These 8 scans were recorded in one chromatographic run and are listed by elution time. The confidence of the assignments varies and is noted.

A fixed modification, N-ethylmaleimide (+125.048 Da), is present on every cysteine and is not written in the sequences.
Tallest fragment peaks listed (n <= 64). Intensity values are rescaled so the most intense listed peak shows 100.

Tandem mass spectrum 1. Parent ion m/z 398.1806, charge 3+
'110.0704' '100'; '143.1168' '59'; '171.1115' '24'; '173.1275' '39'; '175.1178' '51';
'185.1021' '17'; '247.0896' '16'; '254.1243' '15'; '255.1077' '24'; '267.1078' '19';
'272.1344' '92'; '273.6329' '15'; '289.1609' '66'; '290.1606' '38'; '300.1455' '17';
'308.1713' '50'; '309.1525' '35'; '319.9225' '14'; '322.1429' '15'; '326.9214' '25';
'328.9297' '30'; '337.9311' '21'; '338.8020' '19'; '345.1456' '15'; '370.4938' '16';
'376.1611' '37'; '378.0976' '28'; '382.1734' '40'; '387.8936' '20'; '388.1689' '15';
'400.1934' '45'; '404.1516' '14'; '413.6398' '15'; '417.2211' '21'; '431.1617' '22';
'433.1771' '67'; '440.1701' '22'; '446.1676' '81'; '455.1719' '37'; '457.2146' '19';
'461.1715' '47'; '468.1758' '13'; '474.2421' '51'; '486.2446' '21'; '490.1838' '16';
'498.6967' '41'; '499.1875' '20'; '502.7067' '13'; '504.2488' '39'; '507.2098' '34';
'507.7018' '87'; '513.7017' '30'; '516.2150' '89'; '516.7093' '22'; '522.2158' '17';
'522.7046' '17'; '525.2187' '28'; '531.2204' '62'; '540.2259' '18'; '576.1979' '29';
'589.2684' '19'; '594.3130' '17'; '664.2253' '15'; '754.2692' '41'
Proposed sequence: LGIHEDSQNR + an aluminium ion in place of three protons (+23.958 Da) (site open) [high]
Peak labels: 175.1178 = y(1) +R, 289.1609 = y(2) +N, 417.2211 = y(3) +Q, 504.2488 = y(4) +S, 455.1719 = y(7)^2+ +HE[Cation:Al]D, 540.2259 = y(9)^2+ +GI, 171.1115 = b(2) +LG, 345.1456 = b(6)^2+, 272.1344 = y(2)-NH3, 400.1934 = y(3)-NH3, 486.2446 = y(4)-H2O, 754.2692 = y(6)-H2O, 446.1676 = y(7)-H2O^2+, 502.7067 = y(8)-H2O^2+, 531.2204 = y(9)-H2O^2+, 143.1168 = a(2), 308.1713 = int(GIH), 404.1516 = int(IHE[Cation:Al]), 461.1715 = int(GIHE[Cation:Al]), 110.0704 = imm(H)

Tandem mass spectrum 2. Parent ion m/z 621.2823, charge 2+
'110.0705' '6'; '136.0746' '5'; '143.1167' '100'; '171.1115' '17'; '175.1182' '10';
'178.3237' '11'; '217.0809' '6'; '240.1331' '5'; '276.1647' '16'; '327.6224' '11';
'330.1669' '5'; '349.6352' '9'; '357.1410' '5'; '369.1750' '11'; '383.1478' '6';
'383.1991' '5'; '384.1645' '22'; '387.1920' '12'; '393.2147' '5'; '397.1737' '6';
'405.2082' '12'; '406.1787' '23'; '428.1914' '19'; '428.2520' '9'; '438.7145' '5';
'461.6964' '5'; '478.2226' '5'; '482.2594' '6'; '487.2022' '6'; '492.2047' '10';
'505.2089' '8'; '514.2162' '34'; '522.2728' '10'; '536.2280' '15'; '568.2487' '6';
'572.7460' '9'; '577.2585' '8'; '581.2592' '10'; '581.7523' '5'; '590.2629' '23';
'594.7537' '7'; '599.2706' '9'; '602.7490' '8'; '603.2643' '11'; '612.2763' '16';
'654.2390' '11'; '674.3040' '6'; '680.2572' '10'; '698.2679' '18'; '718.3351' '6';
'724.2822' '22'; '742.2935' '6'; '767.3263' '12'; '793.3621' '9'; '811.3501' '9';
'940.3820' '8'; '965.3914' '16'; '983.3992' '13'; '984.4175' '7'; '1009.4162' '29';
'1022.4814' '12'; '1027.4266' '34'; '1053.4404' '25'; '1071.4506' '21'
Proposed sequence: GLSELPTDETR + an aluminium ion in place of three protons (+23.958 Da) (site open) [high]
Peak labels: 175.1182 = y(1) +R, 276.1647 = y(2) +T, 405.2082 = y(3) +E, 742.2935 = y(6) +PTD[Cation:Al], 428.1914 = y(7)^2+ +L, 984.4175 = y(8) +E, 1071.4506 = y(9) +S, 536.2280 = y(9)^2+, 171.1115 = b(2) +GL, 724.2822 = y(6)-H2O, 1053.4404 = y(9)-H2O, 240.1331 = b(3)-H2O, 369.1750 = b(4)-H2O, 482.2594 = b(5)-H2O, 143.1167 = a(2), 612.2763 = prec-H2O^2+, 330.1669 = int(LSE)

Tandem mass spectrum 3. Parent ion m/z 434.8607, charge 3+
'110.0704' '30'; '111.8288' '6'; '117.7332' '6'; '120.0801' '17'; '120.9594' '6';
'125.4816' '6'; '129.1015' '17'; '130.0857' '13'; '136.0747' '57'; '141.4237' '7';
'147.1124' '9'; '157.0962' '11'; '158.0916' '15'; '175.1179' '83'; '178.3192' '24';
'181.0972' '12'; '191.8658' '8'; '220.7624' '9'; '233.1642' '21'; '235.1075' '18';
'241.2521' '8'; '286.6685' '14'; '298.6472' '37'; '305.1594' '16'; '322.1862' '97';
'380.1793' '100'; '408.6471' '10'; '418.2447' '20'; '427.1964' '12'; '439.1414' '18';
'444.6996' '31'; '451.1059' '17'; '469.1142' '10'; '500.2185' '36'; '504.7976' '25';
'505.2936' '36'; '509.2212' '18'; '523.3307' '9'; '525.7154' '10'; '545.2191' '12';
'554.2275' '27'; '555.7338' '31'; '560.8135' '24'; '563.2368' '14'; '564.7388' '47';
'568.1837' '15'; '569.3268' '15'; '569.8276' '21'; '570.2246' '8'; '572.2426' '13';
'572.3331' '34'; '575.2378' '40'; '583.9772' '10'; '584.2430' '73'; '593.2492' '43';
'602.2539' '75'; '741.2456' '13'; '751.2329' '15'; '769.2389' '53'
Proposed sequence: VGEEEYHIFR + an aluminium ion in place of three protons (+23.958 Da) (site open) [high]
Peak labels: 175.1179 = y(1) +R, 322.1862 = y(2) +F, 572.3331 = y(4) +HI, 286.6685 = y(4)^2+, 444.6996 = y(6)^2+ +E[Cation:Al]Y, 509.2212 = y(7)^2+ +E, 602.2539 = y(9)^2+ +GE, 157.0962 = b(2) +VG, 568.1837 = b(5) +EEE[Cation:Al], 564.7388 = b(9)^2+, 158.0916 = y(1)-NH3, 305.1594 = y(2)-NH3, 418.2447 = y(3)-NH3, 500.2185 = y(7)-H2O^2+, 593.2492 = y(9)-H2O^2+, 555.7338 = b(9)-H2O^2+, 129.1015 = a(2), 469.1142 = int(GEEE[Cation:Al]), 110.0704 = imm(H), 120.0801 = imm(F), 136.0747 = imm(Y)

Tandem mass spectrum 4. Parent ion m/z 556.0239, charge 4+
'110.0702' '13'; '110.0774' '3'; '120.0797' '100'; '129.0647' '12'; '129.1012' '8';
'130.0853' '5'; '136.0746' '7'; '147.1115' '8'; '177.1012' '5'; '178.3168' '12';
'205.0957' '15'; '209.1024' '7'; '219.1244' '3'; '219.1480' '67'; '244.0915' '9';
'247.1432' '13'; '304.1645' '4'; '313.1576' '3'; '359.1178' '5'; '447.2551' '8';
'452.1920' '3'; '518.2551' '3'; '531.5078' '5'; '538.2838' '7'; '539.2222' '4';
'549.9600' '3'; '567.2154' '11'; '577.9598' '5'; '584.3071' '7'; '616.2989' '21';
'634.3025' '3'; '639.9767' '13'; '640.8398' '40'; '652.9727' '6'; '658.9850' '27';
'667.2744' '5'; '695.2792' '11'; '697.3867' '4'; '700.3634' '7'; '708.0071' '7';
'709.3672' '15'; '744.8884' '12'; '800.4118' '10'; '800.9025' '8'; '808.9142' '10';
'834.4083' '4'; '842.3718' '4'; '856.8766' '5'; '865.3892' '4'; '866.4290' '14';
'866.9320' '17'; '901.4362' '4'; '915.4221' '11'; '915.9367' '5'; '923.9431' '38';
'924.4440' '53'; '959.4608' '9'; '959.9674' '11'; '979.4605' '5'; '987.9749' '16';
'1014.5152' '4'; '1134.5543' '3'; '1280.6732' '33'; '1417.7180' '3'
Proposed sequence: VFGADDQAHPAVH[Oxidation]YLHNSVK [moderate]; else VFGADDQAHP[Oxidation]AVHYLHNSVK [very low]
Too few site-determining ions to place the modification firmly.
Peak labels for the leading candidate: 147.1115 = y(1) +K, 447.2551 = y(4) +NSV, 584.3071 = y(5) +H, 1280.6732 = y(11), 640.8398 = y(11)^2+, 1417.7180 = y(12) +H, 709.3672 = y(12)^2+, 744.8884 = y(13)^2+ +A, 808.9142 = y(14)^2+ +Q, 866.4290 = y(15)^2+ +D, 577.9598 = y(15)^3+, 923.9431 = y(16)^2+ +D, 616.2989 = y(16)^3+, 959.4608 = y(17)^2+ +A, 639.9767 = y(17)^3+, 987.9749 = y(18)^2+ +G, 658.9850 = y(18)^3+, 708.0071 = y(19)^3+ +F, 247.1432 = b(2) +VF, 304.1645 = b(3) +G, 129.1012 = y(1)-H2O, 130.0853 = y(1)-NH3, 700.3634 = y(12)-H2O^2+, 800.4118 = y(14)-NH3^2+, 915.4221 = y(16)-NH3^2+, 219.1480 = a(2), 129.0647 = int(GA), 177.1012 = int(FG-CO), 205.0957 = int(FG), 209.1024 = int(AH), 244.0915 = int(DQ), 359.1178 = int(DDQ), 110.0702 = imm(H), 120.0797 = imm(F), 136.0746 = imm(Y), 866.9320 = y(15)^2+ isotope, 924.4440 = y(16)^2+ isotope, 959.9674 = y(17)^2+ isotope

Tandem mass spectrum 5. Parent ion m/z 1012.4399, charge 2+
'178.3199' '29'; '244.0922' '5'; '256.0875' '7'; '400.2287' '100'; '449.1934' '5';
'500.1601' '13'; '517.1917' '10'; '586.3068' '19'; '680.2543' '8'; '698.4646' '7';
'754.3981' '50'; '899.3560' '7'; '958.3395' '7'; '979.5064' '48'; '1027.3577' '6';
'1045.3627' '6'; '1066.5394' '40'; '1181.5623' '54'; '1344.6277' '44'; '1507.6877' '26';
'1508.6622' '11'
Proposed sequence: N[Deamidated]GTNEYYDSPQPAWPGAR [moderate]; else NGTN[Deamidated]EYYDSPQPAWPGAR [very low]
Too few site-determining ions to place the modification firmly.
Peak labels for the leading candidate: 400.2287 = y(4), 586.3068 = y(5) +W, 754.3981 = y(7) +PA, 979.5064 = y(9) +PQ, 1066.5394 = y(10) +S, 1181.5623 = y(11) +D, 1344.6277 = y(12) +Y, 1507.6877 = y(13) +Y, 517.1917 = b(5), 680.2543 = b(6) +Y, 958.3395 = b(8) +YD, 1045.3627 = b(9) +S, 500.1601 = b(5)-NH3, 1027.3577 = b(9)-H2O, 244.0922 = int(NE)

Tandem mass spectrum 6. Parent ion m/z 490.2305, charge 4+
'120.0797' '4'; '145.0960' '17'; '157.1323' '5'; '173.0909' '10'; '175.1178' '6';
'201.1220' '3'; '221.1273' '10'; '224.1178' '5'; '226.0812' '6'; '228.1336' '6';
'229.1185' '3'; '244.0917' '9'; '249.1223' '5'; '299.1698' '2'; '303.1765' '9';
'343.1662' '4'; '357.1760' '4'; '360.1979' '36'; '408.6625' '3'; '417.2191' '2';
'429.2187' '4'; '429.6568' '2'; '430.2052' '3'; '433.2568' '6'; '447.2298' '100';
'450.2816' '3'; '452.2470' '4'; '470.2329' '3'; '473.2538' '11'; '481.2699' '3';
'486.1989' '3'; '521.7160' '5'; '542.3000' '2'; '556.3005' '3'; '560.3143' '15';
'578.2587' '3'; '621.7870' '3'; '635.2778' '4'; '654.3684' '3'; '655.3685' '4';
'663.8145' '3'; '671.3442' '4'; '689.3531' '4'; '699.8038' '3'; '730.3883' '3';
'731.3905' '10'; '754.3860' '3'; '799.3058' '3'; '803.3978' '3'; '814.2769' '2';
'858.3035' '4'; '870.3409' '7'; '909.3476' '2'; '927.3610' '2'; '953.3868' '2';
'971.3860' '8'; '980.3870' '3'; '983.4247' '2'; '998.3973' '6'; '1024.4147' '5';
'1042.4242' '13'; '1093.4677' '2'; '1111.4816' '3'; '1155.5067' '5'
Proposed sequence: TAIDGSSSDLALNELSGGAR and an aluminium ion in place of three protons (+23.958 Da), position not fixed by the fragments [high]
Peak labels: 175.1178 = y(1) +R, 303.1765 = y(3) +GA, 360.1979 = y(4) +G, 447.2298 = y(5) +S, 224.1178 = y(5)^2+, 560.3143 = y(6) +L, 689.3531 = y(7) +E, 803.3978 = y(8) +N, 663.8145 = y(13)^2+, 173.0909 = b(2) +TA, 858.3035 = b(9), 971.3860 = b(10) +L, 1042.4242 = b(11) +A, 1155.5067 = b(12) +L, 429.2187 = y(5)-H2O, 430.2052 = y(5)-NH3, 542.3000 = y(6)-H2O, 671.3442 = y(7)-H2O, 1024.4147 = b(11)-H2O, 145.0960 = a(2), 201.1220 = int(LS), 226.0812 = int(NE-H2O), 228.1336 = int(LN), 229.1185 = int(ID), 244.0917 = int(NE), 299.1698 = int(ALN), 357.1760 = int(LNE)

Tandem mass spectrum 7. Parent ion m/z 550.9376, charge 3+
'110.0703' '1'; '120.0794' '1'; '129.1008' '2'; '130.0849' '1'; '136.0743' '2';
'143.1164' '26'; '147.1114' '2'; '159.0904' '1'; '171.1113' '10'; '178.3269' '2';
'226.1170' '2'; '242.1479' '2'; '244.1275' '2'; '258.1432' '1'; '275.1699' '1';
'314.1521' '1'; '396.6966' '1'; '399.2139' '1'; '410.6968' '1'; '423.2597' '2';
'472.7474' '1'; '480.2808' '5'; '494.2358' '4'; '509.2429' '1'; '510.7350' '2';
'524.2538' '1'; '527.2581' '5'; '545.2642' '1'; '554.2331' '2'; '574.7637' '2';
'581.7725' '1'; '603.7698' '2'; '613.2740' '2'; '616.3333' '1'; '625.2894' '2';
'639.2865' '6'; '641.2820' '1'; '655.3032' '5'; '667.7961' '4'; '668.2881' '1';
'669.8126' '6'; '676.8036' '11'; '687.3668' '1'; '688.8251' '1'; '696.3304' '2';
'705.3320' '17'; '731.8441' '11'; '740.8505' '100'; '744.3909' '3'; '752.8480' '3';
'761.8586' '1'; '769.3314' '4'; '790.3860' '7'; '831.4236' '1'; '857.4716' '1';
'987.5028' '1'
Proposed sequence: AVAALLNEAEQEVQK plus a calcium ion in place of two protons (+37.947 Da), site not determined [high]
From protein: NADH dehydrogenase [ubiquinone] 1 beta subcomplex subunit 9 (FGENESH: predicted gene_12.222, A0A061ATK7)
Peak labels: 147.1114 = y(1) +K, 275.1699 = y(2) +Q, 831.4236 = y(7), 613.2740 = y(10)^2+ +LNE[Cation:Ca], 669.8126 = y(11)^2+ +L, 705.3320 = y(12)^2+ +A, 740.8505 = y(13)^2+ +A, 494.2358 = y(13)^3+, 790.3860 = y(14)^2+ +V, 527.2581 = y(14)^3+, 171.1113 = b(2) +AV, 242.1479 = b(3) +A, 129.1008 = y(1)-H2O, 130.0849 = y(1)-NH3, 258.1432 = y(2)-NH3, 696.3304 = y(12)-H2O^2+, 731.8441 = y(13)-H2O^2+, 143.1164 = a(2), 545.2642 = prec-NH3^3+

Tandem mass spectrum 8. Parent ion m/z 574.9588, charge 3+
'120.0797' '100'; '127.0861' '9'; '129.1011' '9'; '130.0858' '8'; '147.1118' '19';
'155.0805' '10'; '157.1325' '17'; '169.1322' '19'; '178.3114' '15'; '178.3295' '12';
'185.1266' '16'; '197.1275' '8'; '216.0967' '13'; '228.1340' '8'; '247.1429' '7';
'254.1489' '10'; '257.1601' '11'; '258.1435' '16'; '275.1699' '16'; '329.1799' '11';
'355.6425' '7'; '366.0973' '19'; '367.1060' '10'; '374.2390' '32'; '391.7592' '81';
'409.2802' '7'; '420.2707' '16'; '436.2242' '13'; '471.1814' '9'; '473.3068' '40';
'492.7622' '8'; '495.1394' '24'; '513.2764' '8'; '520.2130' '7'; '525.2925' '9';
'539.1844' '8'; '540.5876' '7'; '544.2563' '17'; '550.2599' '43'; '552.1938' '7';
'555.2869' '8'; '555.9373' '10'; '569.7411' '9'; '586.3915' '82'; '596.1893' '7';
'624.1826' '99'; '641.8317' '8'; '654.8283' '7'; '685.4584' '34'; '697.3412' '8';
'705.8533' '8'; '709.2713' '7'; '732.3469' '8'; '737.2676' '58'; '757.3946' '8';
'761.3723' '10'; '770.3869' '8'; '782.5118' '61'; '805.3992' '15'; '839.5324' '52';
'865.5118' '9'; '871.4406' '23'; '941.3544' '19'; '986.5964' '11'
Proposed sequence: IAQEEIFGPVLVVQK, carrying an iron(III) ion in place of three protons (+52.911 Da) at an undetermined site [high]
Peak labels: 147.1118 = y(1) +K, 275.1699 = y(2) +Q, 374.2390 = y(3) +V, 473.3068 = y(4) +V, 586.3915 = y(5) +L, 685.4584 = y(6) +V, 782.5118 = y(7) +P, 391.7592 = y(7)^2+, 839.5324 = y(8) +G, 420.2707 = y(8)^2+, 986.5964 = y(9) +F, 805.3992 = y(14)^2+, 185.1266 = b(2) +IA, 495.1394 = b(4) +QE[Cation:Fe], 624.1826 = b(5) +E, 737.2676 = b(6) +I, 941.3544 = b(8) +FG, 129.1011 = y(1)-H2O, 130.0858 = y(1)-NH3, 257.1601 = y(2)-H2O, 258.1435 = y(2)-NH3, 157.1325 = a(2), 596.1893 = a(5), 709.2713 = a(6), 127.0861 = int(GP-CO), 155.0805 = int(GP), 169.1322 = int(PV-CO), 197.1275 = int(PV), 228.1340 = int(VQ), 254.1489 = int(GPV), 409.2802 = int(PVLV), 120.0797 = imm(F)

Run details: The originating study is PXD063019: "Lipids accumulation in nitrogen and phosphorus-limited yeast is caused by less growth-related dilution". Species in the dataset: Yarrowia lipolytica and Rhodotorula toruloides. Experimental condition: strain: IFO0880; material: cells; method: label-free data-dependent acquisition, Orbitrap Fusion Lumos. Peptides were generated by digestion with trypsin. Spectra were acquired by HCD fragmentation.